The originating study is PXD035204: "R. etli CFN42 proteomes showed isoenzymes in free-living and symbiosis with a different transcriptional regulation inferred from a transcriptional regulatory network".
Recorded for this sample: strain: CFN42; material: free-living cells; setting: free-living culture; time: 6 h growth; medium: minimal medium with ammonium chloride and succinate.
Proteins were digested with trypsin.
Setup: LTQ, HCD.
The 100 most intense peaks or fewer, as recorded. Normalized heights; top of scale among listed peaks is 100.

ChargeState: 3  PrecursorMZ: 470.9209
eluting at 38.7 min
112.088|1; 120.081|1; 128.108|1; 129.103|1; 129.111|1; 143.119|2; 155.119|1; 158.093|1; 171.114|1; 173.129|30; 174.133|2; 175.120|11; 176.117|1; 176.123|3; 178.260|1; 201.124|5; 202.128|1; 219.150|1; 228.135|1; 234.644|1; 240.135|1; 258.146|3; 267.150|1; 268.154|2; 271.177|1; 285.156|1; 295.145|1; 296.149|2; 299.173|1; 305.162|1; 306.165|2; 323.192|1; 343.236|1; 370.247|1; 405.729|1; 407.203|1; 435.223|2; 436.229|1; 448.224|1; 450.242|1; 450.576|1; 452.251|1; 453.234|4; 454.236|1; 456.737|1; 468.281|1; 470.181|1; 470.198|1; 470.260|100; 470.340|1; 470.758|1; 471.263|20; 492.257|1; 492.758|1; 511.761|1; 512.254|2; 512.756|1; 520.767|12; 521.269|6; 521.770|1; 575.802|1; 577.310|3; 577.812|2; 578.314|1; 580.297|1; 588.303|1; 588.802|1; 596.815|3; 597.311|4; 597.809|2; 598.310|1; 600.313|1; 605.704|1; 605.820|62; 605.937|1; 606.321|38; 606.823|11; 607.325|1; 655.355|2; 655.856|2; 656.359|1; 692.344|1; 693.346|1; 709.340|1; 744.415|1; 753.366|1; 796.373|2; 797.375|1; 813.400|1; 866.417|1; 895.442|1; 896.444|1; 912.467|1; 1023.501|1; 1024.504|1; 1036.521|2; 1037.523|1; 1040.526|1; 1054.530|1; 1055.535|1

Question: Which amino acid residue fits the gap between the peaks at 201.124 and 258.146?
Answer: A gap of 57.022 fits glycine (G), residue mass 57.021.

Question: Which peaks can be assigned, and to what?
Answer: y1 +R (175.120); y3 +HR (468.281); y3^2 (234.644); y6 +SEE (813.400); y6^2 (407.203); y7 +V (912.467); y7^2 (456.737); y8^2 +A (492.257); y9 +G (1040.526); y9^2 (520.767); y10^2 +I (577.310); y11^2 +G (605.820); y12^2 +V (655.355); b2 +TV (201.124); b3 +G (258.146); y1-NH3 (158.093); y4-NH3 (580.297); y5-NH3 (709.340); y6-NH3 (796.373); y7-NH3 (895.442); y7-NH3^2 (448.224); y9-NH3 (1023.501); y9-H2O^2 (511.761); y9-NH3^2 (512.254); y11-H2O^2 (596.815); y11-NH3^2 (597.311); b3-H2O (240.135); a2 (173.129); internal GI-CO (143.119); internal GI (171.114); internal GIG (228.135); internal GIGA (299.173); R-NH3 immonium (112.088); a2+i (174.133); y1+i (176.123); b2+i (202.128); y8^2+i (492.758); y9-NH3^2+i (512.756); y9^2+i (521.269); y9^2+2i (521.770); y10^2+i (577.812); y10^2+2i (578.314); y11-NH3^2+i (597.809); y11-NH3^2+2i (598.310); y11^2+i (606.321); y11^2+2i (606.823); y11^2+3i (607.325); y12^2+i (655.856); y12^2+2i (656.359); y6-NH3+i (797.375); y7-NH3+i (896.444); y9-NH3+i (1024.504)

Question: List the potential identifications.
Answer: {"TVGIGAVSEEHRR": 0.99}

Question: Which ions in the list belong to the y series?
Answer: y1, y3, y6, y7, y8, y9, y10, y11 and y12.

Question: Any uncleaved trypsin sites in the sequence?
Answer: Total missed: 1 (after R12).

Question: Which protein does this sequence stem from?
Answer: Probable aminopeptidase P protein (RHE_CH02827, Q2K6E1), residues 443 to 455.

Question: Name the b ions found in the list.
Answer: b2 and b3.